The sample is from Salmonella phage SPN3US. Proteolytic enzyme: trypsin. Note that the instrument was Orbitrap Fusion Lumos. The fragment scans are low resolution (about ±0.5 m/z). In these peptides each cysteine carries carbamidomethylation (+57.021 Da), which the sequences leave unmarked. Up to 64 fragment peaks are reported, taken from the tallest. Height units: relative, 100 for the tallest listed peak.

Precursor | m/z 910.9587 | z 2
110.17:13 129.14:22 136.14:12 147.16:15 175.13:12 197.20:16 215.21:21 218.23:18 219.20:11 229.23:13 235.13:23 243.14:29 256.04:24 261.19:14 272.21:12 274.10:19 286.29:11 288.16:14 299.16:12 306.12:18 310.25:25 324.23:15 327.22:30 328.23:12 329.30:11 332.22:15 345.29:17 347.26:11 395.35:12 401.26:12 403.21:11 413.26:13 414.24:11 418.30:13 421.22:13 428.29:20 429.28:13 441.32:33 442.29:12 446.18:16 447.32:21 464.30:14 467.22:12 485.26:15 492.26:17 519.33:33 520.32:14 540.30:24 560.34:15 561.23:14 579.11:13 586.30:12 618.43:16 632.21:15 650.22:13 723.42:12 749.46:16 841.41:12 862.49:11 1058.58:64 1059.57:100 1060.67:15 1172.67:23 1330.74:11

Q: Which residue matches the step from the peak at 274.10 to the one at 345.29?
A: The interval measures 71.19 and matches alanine (A), residue mass 71.04.

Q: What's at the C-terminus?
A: The residue is lysine (K).

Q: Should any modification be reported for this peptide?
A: Yes, the peptide has oxidation on M5.

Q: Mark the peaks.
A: 147.16 (y1 +K), 218.23 (y2 +A), 347.26 (y3 +E), 418.30 (y4 +A), 519.33 (y5 +T), 618.43 (y6 +V), 749.46 (y7 +M), 862.49 (y8 +L), 1058.58 (y10 +PV), 274.10 (b3 +ADS), 345.29 (b4 +A), 492.26 (b5 +M(+15.99)), 650.22 (b7 +SA), 129.14 (y1-H2O), 401.26 (y4-NH3), 327.22 (b4-H2O), 632.21 (b7-H2O), 464.30 (a5), 520.32 (y5 isotope)

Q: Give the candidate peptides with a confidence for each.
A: ADSAM(+15.99)SALPVLMVTAEAK (confident, 99%)

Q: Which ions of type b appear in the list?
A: b3, b4, b5 and b7.